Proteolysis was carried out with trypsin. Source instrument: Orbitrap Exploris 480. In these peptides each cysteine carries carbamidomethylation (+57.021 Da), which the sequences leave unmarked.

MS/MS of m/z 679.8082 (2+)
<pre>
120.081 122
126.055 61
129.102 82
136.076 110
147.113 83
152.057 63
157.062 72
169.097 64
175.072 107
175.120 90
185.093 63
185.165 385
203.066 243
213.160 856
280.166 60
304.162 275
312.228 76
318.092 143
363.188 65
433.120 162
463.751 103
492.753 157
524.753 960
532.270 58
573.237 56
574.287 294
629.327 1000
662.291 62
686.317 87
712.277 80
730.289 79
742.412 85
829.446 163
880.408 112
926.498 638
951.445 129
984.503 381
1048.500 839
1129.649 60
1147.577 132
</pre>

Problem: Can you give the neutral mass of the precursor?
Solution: The expression (m/z − 1.00728) × 2 evaluates to 1357.602 Da.

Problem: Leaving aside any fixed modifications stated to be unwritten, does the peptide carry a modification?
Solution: Negative.

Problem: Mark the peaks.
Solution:
- 175.120: y1+
- 304.162: y2+
- 532.270: y4+
- 629.327: y5+
- 742.412: y6+
- 829.446: y7+
- 926.498: y8+
- 463.751: y8++
- 203.066: b2+
- 318.092: b3+
- 433.120: b4+
- 730.289: b7+
- 712.277: b7-H2O+
- 175.072: a2+

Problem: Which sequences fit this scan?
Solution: SDDDPSIPLDER - confident, 99%

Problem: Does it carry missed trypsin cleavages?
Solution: Count: 0.

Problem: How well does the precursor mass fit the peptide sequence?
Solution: From the calculated m/z, 679.8072, an error of +1.5 ppm follows.

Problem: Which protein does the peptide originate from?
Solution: DNA, SC113 (AO090120000370, Q2U658, Aspergillus oryzae), residues 46 to 57.